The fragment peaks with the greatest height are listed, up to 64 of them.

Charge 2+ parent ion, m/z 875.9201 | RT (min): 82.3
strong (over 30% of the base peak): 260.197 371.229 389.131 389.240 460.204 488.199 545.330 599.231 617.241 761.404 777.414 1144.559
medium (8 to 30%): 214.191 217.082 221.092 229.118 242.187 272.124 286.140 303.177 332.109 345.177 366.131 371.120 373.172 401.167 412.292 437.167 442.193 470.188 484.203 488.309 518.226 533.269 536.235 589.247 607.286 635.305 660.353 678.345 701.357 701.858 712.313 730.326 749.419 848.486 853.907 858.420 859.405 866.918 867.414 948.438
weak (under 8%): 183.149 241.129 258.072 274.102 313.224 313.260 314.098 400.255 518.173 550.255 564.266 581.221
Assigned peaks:
m/z 303.18: y3 +AGR
m/z 533.27: y5 +TE
m/z 948.44: y9
m/z 1144.56: y11 +PV
m/z 701.36: y13++ +TR
m/z 221.09: b2 +YG
m/z 607.29: b5 +ETR
m/z 564.27: y11-NH3++
m/z 866.92: parent-H2O++
m/z 867.41: parent-NH3++
m/z 701.86: y13++ iso1
Suggested sequence: YGETRPVATNETEAGR
ID confidence: more likely than not

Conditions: The sample was obtained from Chlorobaculum tepidum TLS. The proteins had been digested by trypsin. Fragmentation: HCD.